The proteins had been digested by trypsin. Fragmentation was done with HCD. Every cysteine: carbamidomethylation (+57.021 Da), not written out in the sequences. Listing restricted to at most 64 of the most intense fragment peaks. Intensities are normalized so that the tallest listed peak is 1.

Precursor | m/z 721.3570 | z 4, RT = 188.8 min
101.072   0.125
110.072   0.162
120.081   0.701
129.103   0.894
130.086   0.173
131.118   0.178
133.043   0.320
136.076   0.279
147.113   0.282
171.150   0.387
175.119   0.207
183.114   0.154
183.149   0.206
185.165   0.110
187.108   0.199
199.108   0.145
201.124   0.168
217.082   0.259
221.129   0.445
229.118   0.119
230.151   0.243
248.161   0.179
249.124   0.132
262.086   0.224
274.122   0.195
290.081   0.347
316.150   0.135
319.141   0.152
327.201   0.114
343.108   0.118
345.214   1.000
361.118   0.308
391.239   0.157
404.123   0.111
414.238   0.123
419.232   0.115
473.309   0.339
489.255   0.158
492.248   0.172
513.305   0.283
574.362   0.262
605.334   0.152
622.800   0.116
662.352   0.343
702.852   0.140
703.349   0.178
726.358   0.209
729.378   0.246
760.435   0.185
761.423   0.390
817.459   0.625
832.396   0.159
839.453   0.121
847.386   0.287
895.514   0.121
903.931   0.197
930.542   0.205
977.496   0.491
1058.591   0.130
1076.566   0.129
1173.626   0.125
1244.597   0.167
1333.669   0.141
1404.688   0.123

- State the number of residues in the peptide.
  A total of 25 residues.

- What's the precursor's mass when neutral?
  2881.399 Da, found by subtracting 1.00728 from the m/z and multiplying the difference by 4.

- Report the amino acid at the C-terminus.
  K = lysine.

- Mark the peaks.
  147.113 is y1 | 248.161 is y2 | 345.214 is y3 | 473.309 is y4 | 574.362 is y5 | 760.435 is y6 | 817.459 is y7 | 930.542 is y8 | 1058.591 is y9 | 1173.626 is y10 | 1333.669 is y11 | 1404.688 is y12 | 702.852 is y12^2 | 847.386 is y14^2 | 903.931 is y15^2 | 249.124 is b2 | 492.248 is b4 | 605.334 is b5 | 662.352 is b6 | 761.423 is b7 | 977.496 is b9 | 489.255 is b9^2 | 1076.566 is b10 | 129.103 is y1-H2O | 130.086 is y1-NH3 | 230.151 is y2-H2O | 327.201 is y3-H2O | 1244.597 is y22-H2O^2 | 221.129 is a2 | 183.114 is internal VT-H2O | 199.108 is internal PT | 201.124 is internal VT | 217.082 is internal TD | 229.118 is internal DL | 262.086 is internal CE-CO | 274.122 is internal LC | 290.081 is internal CE | 316.150 is internal VTD | 343.108 is internal CEA-H2O | 361.118 is internal CEA | 404.123 is internal CDQ | 414.238 is internal KDLG | 101.072 is imm(Q) | 120.081 is imm(F) | 133.043 is imm(C(cam)) | 703.349 is y12^2 M+1

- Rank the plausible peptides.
    TFKDLGVTDVLCEACDQLGWTKPTK (0.99)

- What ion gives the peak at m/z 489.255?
  m/z 489.255 is assigned as b9^2, that is, the first 9 residues (TFKDLGVTD), charge 2+.

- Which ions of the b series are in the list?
  b2, b4, b5, b6, b7, b9 and b10.

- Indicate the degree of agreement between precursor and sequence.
  The calculated m/z is 721.3570, so the error is 0.0 ppm.